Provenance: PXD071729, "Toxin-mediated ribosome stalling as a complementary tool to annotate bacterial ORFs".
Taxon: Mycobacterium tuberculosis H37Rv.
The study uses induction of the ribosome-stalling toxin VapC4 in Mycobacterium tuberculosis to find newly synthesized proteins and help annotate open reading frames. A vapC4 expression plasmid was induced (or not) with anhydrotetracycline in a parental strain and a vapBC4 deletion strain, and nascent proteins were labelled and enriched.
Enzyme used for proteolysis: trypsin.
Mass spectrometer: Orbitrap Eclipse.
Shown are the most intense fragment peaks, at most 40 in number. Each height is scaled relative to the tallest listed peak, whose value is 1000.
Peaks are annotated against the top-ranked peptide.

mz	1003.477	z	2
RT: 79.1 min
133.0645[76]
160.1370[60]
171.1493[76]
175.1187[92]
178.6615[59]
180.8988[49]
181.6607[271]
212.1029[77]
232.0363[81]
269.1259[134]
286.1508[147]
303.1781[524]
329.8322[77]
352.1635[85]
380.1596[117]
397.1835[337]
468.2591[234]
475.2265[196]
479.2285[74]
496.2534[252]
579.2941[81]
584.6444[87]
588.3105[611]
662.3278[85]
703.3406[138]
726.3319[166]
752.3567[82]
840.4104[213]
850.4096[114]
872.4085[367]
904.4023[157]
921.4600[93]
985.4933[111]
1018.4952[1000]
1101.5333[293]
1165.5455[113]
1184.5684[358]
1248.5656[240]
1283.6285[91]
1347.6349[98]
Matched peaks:
  175.1187 y1 +R
  303.1781 y3 +AG
  475.2265 y5 +GD
  588.3105 y6 +I
  703.3406 y7 +D
  850.4096 y8 +F
  921.4600 y9 +A
  1018.4952 y10 +P
  1165.5455 y11 +M[Oxidation]
  904.4023 y18++
  286.1508 y3-NH3
  1101.5333 y11-CH4SO
  1248.5656 y12-CH4SO
  1347.6349 y13-CH4SO
  872.4085 y18-CH4SO++
  171.1493 a2
  212.1029 int. PGG
  269.1259 int. PGGG
  397.1835 int. PGGGQ
  496.2534 int. PGGGQV
Putative peptide: VVPGGGQVM[Oxidation]M[Oxidation]PAFDIGDAGR
Estimated confidence: 99%
Modifications: oxidation on M9 and oxidation on M10
Species: Mycobacterium tuberculosis
Observed mass: 2004.939 Da